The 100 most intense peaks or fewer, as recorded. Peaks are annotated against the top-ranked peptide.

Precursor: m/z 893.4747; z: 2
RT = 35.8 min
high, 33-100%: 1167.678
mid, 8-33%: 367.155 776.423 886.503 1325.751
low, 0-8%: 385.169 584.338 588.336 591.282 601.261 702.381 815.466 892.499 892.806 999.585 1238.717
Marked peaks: 588.336 y5 | 702.381 y6 +N | 815.466 y7 +L | 886.503 y8 +A | 999.585 y9 +L | 1167.678 y11 +PA | 584.338 y11++ | 1238.717 y12 +A | 1325.751 y13 +S | 776.423 y15++ +PE | 601.261 b6-H2O
Best match: YAPESAPALALNAQIEK (firm, 99%)
Modified residues: none; Elemental formula: C80H128N20O26; Theoretical neutral mass: 1784.9309 Da; Bond coverage: 9 of 16; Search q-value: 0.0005; Specificity: one end was not made by the enzyme; Stretches of unproven order: Y1-A2, P3-E4, P7-A8, A13-K17

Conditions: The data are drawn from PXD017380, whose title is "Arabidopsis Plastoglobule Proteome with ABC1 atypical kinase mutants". Source organism: Arabidopsis thaliana. Conditions of this sample: strain: Col-0; time: 2.5 weeks growth; medium: soil, 16 hour photoperiod. Peptides were generated by digestion with trypsin. For these measurements the instrument was Q Exactive.